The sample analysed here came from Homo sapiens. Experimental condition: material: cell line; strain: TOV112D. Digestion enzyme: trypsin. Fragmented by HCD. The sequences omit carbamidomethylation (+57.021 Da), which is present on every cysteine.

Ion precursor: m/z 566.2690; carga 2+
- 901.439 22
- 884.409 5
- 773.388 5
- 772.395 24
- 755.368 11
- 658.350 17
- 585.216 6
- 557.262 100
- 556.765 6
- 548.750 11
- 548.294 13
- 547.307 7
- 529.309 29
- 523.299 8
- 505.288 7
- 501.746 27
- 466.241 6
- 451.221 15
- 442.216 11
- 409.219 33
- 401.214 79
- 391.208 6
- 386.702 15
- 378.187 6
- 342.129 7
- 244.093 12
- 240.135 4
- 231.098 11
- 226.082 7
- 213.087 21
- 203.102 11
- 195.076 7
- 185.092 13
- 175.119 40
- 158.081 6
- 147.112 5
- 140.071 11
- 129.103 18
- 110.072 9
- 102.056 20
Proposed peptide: ETENEKPER [very high, 99%]
Mods: none; Error: +2.7 ppm; Cleavages seen: 7 of 8; From protein: Midasin (MDN1, Q9NU22); Protein positions: 5248-5256; Species: Homo sapiens; Neutral mass: 1130.523 Da
Identified fragments: 557.262 = precursor-H2O++, 401.214 = y3+, 175.119 = y1+, 529.309 = y4+, 501.746 = y8++, 772.395 = y6+, 901.439 = y7+, 213.087 = b2-H2O+, 102.056 = a1+, 658.350 = y5+, 451.221 = y7++, 386.702 = y6++, 244.093 = internal-EN, 231.098 = b2+, 442.216 = y7-H2O++, 203.102 = a2+, 755.368 = y6-NH3+, 226.082 = internal-EN-H2O, 342.129 = b3-H2O+, 585.216 = b5-H2O+, 378.187 = y6-NH3++, 884.409 = y7-NH3+